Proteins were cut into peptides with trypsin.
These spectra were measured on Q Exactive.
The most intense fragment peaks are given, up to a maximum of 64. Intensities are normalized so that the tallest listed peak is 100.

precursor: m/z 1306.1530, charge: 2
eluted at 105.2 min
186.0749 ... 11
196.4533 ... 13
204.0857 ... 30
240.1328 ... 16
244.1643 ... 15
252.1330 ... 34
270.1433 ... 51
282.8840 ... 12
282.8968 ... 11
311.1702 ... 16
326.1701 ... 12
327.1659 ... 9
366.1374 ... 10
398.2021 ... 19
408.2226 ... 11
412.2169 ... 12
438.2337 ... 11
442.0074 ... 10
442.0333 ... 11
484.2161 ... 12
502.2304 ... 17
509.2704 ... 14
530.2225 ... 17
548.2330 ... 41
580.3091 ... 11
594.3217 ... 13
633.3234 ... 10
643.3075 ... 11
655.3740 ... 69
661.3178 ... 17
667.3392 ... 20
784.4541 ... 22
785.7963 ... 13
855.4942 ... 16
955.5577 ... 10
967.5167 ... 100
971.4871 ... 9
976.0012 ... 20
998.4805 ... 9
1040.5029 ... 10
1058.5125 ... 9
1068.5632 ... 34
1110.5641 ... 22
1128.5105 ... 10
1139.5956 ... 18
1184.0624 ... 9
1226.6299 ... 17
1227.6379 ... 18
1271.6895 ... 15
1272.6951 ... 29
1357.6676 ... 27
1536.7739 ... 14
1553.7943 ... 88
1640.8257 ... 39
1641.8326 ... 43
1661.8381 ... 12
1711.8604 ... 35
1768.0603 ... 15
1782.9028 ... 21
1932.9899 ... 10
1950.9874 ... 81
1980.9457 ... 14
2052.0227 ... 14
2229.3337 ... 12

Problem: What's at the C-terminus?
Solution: Lysine, i.e. K.

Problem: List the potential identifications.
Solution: YDIPATPAAASPVMSATPSQPLNSPK, high, 99%

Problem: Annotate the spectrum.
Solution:
240.1328  int PAA
244.1643  y(2)
252.1330  int PAT-18
270.1433  int PAT
311.1702  int PAAA
326.1701  int DIP
327.1659  int AASP
398.2021  int PAAAS
412.2169  int PLNS
438.2337  int PATPA
509.2704  int PLNSP
633.3234  a(6)
643.3075  b(6)-18
655.3740  y(6)
661.3178  b(6)
967.5167  y(9)
971.4871  b(10)
976.0012  y(20)^2
1040.5029  b(11)-18
1058.5125  b(11)
1068.5632  y(10)
1110.5641  y(23)^2
1139.5956  y(11)
1226.6299  y(12)
1227.6379  y(12) 13C
1357.6676  y(13)
1536.7739  y(15)-17
1553.7943  y(15)
1640.8257  y(16)
1641.8326  y(16) 13C
1711.8604  y(17)
1782.9028  y(18)
1932.9899  y(20)-18
1950.9874  y(20)
2052.0227  y(21)